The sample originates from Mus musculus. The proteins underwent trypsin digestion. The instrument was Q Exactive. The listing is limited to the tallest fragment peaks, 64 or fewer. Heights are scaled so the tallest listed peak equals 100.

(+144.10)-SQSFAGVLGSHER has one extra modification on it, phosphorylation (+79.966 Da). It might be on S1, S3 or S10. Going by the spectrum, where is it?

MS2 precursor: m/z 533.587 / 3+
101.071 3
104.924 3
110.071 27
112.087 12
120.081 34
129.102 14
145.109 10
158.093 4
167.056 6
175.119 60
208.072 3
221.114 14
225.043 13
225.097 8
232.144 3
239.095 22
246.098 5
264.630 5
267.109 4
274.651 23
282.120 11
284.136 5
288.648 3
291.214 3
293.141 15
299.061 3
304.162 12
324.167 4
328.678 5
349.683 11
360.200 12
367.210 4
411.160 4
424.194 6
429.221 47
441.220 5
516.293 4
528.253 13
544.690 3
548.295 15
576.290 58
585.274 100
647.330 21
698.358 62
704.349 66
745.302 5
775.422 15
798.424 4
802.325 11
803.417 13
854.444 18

It sits on S3: (+144.10)-SQS(+79.97)FAGVLGSHER. Modification at S3 explains b1 at 232.144 and b2 at 360.200; modification at S1 does not. For y5 at 585.274, y6 at 698.358 and y8 at 854.444, S3 gives a match and placement on S10 gives none.

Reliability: 99%
Peak labels: 101.071 imm Q, 110.071 imm H, 112.087 imm R-NH3, 120.081 imm F, 145.109 tag ion, 158.093 y1-NH3, 175.119 y1, 221.114 y3 2+, 225.097 int. SH, 232.144 b1, 264.630 y4 2+, 267.109 int. HE, 282.120 int. GSH, 284.136 y5-H2O 2+, 293.141 y5 2+, 304.162 y2, 349.683 y6 2+, 360.200 b2, 411.160 int. GSHE, 424.194 y3-NH3, 429.221 b3-H3PO4, 441.220 y3, 528.253 y4, 576.290 b4-H3PO4, 585.274 y5, 647.330 b5-H3PO4, 698.358 y6, 704.349 b6-H3PO4, 745.302 b5, 802.325 b6, 803.417 b7-H3PO4, 854.444 y8